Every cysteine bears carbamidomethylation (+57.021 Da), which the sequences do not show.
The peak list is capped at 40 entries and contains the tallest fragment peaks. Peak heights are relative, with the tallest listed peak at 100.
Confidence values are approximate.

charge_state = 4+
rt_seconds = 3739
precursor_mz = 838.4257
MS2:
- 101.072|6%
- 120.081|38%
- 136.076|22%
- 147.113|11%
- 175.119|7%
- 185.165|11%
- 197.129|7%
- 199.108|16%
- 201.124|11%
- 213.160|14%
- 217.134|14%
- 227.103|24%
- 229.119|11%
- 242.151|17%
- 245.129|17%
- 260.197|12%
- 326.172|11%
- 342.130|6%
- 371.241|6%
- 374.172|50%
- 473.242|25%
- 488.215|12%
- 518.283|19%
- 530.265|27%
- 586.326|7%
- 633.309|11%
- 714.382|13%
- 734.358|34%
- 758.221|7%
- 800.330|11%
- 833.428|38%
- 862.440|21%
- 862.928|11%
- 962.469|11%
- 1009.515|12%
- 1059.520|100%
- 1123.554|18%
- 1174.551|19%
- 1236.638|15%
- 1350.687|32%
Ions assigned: y1 (147.113), y2 (260.197), y4 (518.283), y5 (633.309), y6 (734.358), y7 (833.428), y8 (962.469), y9 (1059.520), y9++ (530.265), y10 (1174.551), b3 (371.241), b8 (862.440), b9 (1009.515), b10 (1123.554), b11 (1236.638), b12 (1350.687), b2-H2O (197.129), int VL-CO (185.165), int PE-CO (199.108), int VT (201.124), int VL (213.160), int PF-CO (217.134), int PE (227.103), int EV (229.119), int LQ (242.151), int PF (245.129), int IDP (326.172), int DPE (342.130), int PFE (374.172), int PFEV (473.242), int NPFE (488.215), int PFEVL (586.326), int PFEVLQ (714.382), Q immonium (101.072), F immonium (120.081), Y immonium (136.076)
Sequence: LTRPGSSYFNLNPFEVLQIDPEVTDEEIK
Confidence in the match: firm, 99%
Theoretical neutral mass: 3349.6718 Da; Error: +0.6 ppm; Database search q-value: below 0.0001; Protein: DnaJ homolog subfamily C member 8 (DNAJC8, O75937); Location: 46-74; Order not fixed by the main ion series: L1-R3, P4-Y8, P13-I19

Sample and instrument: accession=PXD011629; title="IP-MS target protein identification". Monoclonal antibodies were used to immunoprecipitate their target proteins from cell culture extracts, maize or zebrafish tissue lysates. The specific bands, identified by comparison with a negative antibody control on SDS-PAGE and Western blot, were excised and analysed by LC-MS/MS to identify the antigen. The sample: material: SDS-PAGE gel band of immunoprecipitate; treatment: immunoprecipitation with monoclonal antibody; extract: antibody pull-down, in-gel digest. Proteins were proteolysed with trypsin. The fragmentation method was HCD.